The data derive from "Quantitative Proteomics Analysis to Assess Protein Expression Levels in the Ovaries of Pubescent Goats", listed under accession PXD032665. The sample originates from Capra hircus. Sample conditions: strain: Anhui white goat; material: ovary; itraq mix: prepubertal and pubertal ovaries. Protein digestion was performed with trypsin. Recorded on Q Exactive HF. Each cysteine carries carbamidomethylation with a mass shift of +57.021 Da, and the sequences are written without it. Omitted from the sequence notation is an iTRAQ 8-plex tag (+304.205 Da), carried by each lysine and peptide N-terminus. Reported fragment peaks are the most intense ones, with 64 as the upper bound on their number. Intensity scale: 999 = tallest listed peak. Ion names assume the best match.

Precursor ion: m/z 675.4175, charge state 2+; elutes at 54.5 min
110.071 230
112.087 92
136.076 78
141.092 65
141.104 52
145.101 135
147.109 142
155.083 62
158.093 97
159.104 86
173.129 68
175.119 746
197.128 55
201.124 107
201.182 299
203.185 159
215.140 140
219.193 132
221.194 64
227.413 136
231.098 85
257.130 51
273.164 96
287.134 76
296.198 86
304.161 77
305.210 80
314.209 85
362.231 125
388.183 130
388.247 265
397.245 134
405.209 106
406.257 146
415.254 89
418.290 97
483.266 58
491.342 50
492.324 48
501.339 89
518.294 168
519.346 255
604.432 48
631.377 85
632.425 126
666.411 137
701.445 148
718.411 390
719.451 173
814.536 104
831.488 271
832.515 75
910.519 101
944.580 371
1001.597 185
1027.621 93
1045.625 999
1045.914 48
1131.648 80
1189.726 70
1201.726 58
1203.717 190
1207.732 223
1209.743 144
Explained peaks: 175.119 (y(1)), 304.161 (y(2)), 405.209 (y(3)), 518.294 (y(4)), 631.377 (y(5)), 718.411 (y(6)), 831.488 (y(7)), 944.580 (y(8)), 406.257 (b(1)), 519.346 (b(2)), 632.425 (b(3)), 719.451 (b(4)), 158.093 (y(1)-NH3), 287.134 (y(2)-NH3), 388.183 (y(3)-NH3), 501.339 (b(2)-H2O), 701.445 (b(4)-H2O), 814.536 (b(5)-H2O), 491.342 (a(2)), 604.432 (a(3)), 666.411 (precursor-H2O^2+), 173.129 (int(IS-CO)), 197.128 (int(LT-H2O)), 201.124 (int(IS)), 215.140 (int(LT)), 231.098 (int(TE)), 296.198 (int(LIS-H2O)), 314.209 (int(LIS)), 415.254 (int(SILT)), 112.087 (imm(R-NH3)), 305.210 (whole tag)
Likeliest peptide: TLISILTER - 99%
Formula: C53[13C]7H108N15[15N]O18 | Monoisotopic mass: 1348.8233 Da | Mass error: -2.1 ppm | Explained intensity: 49% | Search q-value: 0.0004 | Source protein: Annexin (ANXA3, A0A8C2NM08) | Residues whose order the peaks leave open: none